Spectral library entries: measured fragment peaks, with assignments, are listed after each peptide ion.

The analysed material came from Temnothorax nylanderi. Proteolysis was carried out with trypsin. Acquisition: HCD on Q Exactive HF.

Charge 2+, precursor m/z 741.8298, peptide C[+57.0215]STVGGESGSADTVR
160.043 7
175.120 4 y1
176.020 4
178.053 100
179.039 2
180.048 8
210.025 11
220.077 2 a2
228.259 10
228.290 3
230.060 3 b2-H2O
248.071 7 b2
258.588 2
260.042 4
281.051 2
299.063 6
304.065 6
313.096 3
331.109 14 b3-H2O
340.480 2
349.118 7 b3
359.031 2
375.233 3 y3
378.952 2
386.501 2
463.382 2
485.828 2
513.082 34
514.173 2
515.079 53
705.362 3 y7
792.383 8 y8
921.420 3 y9
978.441 8 y10
1035.470 32 y11
1134.547 8 y12
1178.049 2
1235.574 3 y13
1340.841 2
1362.420 2
1479.428 2
Confidence: firm, 99%